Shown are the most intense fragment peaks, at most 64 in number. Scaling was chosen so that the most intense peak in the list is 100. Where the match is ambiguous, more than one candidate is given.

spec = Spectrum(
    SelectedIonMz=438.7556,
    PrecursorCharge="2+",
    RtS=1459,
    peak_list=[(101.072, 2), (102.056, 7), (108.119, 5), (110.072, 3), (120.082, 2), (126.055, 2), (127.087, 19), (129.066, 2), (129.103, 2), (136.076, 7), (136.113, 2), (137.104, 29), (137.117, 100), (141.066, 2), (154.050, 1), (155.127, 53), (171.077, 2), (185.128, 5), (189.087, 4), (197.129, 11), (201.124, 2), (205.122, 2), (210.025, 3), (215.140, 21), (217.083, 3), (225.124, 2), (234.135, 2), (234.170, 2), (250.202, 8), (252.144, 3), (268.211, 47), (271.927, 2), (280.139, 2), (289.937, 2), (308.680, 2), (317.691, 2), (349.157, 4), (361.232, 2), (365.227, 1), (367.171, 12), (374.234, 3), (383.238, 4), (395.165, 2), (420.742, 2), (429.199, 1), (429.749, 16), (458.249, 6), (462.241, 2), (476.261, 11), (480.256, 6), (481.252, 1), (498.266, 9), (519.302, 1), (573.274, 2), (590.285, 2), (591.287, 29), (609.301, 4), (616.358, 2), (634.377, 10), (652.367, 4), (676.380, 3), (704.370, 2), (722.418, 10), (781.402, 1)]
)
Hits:
#1 ELK[Label:13C(6)15N(2)]DDLK[Label:13C(6)15N(2)]	99%
Chemical formula: C25[13C]12H65N5[15N]4O14
Calculated monoisotopic mass: 875.4935 Da
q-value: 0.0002
Measured neutral mass: 875.497 Da
Peak identities: 137.117 [y1-18], 155.127 [y1], 268.211 [y2], 591.287 [b5-18], 215.140 [a2], 429.749 [precursor-18(2+)], 367.171 [int. K[Label:13C(6)15N(2)]DD], 476.261 [b4-18], 634.377 [y5], 498.266 [y4], 250.202 [y2-18], 102.056 [a1], 480.256 [y4-18], 609.301 [b5], 383.238 [y3], 252.144 [int. K[Label:13C(6)15N(2)]D], 374.234 [y6(2+)], 317.691 [y5(2+)], 225.124 [b2-18], 616.358 [y5-18], 361.232 [b3-18], 704.370 [b6-18], 365.227 [y3-18]

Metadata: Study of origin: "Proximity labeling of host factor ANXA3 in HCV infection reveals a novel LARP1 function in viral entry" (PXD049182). The sample: organism: Homo sapiens; hepatitis C virus; strain: Huh7.5; material: cell lysate streptavidin pull-down; extract: biotinylated proteins, streptavidin enrichment, in-gel trypsin digest. Proteins were digested with trypsin. MS instrument: Q Exactive | fragmentation: HCD.